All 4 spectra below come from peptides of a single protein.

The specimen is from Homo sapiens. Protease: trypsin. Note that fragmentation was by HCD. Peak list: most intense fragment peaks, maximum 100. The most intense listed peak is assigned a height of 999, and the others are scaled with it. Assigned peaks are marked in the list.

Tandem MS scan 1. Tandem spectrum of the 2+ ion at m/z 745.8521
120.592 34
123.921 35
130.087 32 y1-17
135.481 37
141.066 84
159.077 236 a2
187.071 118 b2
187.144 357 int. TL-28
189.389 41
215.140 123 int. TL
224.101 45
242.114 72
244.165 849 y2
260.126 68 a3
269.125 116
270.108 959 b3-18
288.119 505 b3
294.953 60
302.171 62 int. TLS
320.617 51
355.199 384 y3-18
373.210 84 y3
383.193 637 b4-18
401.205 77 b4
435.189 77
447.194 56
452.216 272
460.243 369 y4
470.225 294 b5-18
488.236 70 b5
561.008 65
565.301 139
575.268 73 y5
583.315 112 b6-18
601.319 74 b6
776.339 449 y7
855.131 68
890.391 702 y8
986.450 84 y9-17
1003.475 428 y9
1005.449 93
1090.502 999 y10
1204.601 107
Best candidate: N(+0.98)ATLSLNSNDSEPK [near certain]

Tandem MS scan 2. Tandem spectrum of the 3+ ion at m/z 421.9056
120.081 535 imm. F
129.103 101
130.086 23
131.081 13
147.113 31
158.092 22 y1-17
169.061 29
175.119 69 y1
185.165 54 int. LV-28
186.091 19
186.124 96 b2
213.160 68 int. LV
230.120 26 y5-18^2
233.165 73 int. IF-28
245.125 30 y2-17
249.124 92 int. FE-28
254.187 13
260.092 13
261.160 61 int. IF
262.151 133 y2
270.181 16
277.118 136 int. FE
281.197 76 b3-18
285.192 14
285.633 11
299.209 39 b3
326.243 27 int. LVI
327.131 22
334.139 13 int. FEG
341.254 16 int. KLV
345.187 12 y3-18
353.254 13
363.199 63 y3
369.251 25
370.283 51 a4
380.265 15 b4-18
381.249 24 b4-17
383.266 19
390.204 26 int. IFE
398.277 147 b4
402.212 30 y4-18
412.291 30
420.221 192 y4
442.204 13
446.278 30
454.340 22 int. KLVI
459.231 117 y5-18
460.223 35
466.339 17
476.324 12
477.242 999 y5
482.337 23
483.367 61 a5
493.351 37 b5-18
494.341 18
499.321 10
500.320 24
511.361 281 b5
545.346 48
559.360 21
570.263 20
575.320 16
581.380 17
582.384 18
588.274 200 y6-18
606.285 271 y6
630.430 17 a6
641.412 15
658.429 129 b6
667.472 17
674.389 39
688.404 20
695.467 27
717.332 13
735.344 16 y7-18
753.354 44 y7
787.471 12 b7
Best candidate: GKLVIFEGGTSR [near certain]

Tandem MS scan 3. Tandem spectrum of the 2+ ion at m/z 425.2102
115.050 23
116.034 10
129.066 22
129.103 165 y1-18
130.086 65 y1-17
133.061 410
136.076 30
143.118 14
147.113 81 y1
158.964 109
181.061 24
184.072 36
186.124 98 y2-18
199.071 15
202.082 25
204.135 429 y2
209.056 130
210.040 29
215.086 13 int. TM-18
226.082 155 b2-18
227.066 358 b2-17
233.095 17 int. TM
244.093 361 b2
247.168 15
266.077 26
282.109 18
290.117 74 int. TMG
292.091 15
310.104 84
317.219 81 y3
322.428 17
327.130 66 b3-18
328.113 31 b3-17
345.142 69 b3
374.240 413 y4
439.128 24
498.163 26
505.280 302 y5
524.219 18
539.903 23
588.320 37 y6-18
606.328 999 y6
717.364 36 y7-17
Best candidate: DQTMGLGK [near certain]

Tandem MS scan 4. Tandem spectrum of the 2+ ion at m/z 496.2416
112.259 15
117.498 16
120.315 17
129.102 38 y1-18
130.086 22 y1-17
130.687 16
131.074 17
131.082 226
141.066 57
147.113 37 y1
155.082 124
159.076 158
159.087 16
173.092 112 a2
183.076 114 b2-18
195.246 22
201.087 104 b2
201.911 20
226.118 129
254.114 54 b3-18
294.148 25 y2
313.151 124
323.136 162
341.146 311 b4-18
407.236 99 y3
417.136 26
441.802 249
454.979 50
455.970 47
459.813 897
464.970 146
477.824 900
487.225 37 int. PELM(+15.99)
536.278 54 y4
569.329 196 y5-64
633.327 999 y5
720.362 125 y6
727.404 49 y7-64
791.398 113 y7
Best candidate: EAASPELM(+15.99)K [near certain]

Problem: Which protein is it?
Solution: Advillin (AVIL, O75366).

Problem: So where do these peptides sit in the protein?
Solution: EAASPELMK (213-221), DQTMGLGK (350-357), GKLVIFEGGTSR (491-502), NATLSLNSNDSEPK (744-757).

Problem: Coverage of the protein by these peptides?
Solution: 43 of the 819 residues, or 5%.